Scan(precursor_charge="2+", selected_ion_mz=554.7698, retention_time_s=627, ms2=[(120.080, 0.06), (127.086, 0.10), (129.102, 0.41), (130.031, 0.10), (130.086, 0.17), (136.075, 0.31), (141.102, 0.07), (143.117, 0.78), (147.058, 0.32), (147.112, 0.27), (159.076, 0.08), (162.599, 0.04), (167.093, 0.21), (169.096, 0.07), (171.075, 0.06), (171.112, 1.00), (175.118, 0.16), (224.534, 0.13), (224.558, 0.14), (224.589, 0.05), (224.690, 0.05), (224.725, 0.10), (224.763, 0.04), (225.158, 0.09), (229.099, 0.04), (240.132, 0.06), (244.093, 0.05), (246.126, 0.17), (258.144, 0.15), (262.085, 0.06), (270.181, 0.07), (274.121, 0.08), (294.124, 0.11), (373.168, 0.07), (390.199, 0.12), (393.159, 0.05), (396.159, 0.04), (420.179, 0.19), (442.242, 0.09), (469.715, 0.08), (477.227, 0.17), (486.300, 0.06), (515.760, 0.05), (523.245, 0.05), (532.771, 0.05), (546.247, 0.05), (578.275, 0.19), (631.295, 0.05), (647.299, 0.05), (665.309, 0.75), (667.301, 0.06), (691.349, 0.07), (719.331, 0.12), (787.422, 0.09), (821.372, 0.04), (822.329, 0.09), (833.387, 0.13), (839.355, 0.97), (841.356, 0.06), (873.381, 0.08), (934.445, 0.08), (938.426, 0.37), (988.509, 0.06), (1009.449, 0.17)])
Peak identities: 147.112 = y1, 390.199 = y3, 477.227 = y4, 578.275 = y5, 665.309 = y6, 839.355 = y7, 420.179 = y7^2, 938.426 = y8, 469.715 = y8^2, 1009.449 = y9, 171.112 = b2, 270.181 = b3, 719.331 = b7, 833.387 = b8, 129.102 = y1-H2O, 130.086 = y1-NH3, 258.144 = y2-H2O, 373.168 = y3-NH3, 647.299 = y6-H2O, 822.329 = y7-NH3, 143.117 = a2, 546.247 = p-NH3^2, 244.093 = internal-NE, 246.126 = internal-VC(+71.04)-CO, 262.085 = internal-C(+71.04)S, 274.121 = internal-VC(+71.04)
Proposed peptides: {"VAVC(+71.04)STSNEK": "90%"}
Cleavages seen: 9 of 9
Neutral mass: 1107.525 Da
Residues the ladder does not order: none

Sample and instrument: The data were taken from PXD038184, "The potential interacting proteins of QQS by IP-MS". The sample comes from Arabidopsis thaliana. Conditions of this sample: material: anthers; time: flower stage 12-15; extract: immunoprecipitate. Proteolysis was carried out with trypsin. Mass spectrometer LTQ, fragmentation HCD.